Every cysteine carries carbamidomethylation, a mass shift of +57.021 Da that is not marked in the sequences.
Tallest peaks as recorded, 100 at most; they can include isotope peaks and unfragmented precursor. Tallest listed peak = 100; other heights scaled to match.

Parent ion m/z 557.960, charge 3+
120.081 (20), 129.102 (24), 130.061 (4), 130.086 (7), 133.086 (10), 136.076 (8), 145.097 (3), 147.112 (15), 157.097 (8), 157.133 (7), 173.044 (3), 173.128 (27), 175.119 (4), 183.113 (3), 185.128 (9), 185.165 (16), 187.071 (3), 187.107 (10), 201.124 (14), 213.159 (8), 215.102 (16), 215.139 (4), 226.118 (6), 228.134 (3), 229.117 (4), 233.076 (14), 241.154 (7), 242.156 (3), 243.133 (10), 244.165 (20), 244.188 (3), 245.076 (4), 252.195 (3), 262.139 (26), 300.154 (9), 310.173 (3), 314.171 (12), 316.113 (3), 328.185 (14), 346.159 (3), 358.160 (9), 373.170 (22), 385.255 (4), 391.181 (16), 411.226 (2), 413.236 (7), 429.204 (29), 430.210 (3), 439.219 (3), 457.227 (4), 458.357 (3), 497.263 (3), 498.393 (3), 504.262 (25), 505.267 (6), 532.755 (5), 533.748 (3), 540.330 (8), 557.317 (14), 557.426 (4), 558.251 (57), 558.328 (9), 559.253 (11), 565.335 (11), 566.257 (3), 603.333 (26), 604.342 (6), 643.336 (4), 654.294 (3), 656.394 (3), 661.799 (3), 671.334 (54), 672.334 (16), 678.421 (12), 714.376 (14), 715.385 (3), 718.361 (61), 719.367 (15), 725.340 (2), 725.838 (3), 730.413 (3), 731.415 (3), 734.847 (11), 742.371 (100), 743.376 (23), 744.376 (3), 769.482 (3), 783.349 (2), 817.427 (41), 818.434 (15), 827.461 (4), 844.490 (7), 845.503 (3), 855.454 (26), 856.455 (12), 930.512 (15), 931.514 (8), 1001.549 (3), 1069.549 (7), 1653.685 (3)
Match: (ac)-SLADELALVDVLEDK
Confidence in the match: 99%
Close rivals: n/a
Monoisotopic mass: 1670.8614 Da | Intensity explained: 45% | Bond coverage: 11 of 14 | Taxon: Homo sapiens | Observed mass: 1670.858 Da
Interpreted peaks:
718.361  y6
817.427  y7
262.139  y2
603.333  y5
855.454  b8
504.262  y4
129.102  y1-H2O
373.170  y3-H2O
391.181  y3
185.165  internal LV-CO
215.102  internal VD
147.112  y1
719.367  y6 13C
818.434  y7 13C
930.512  y8
328.185  internal LVD
314.171  b3
856.455  b8 13C
243.133  b2
187.107  internal VD-CO
358.160  internal DEL
300.154  internal LAD
185.128  internal LA
931.514  y8 13C
213.159  internal LV
157.133  internal LA-CO
130.086  y1-NH3
1069.549  b10
505.267  y4 13C
604.342  y5 13C
245.076  internal DE
215.139  a2
457.227  internal DVLE
1001.549  y9
316.113  internal ADE
187.071  internal AD

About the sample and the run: Organism of origin: Homo sapiens. Sample conditions: run type: fraction series; strain: HEK293; material: cells; dose: 250 µg peptide; fraction: 01. The digestion used trypsin. How were the ions fragmented? By HCD.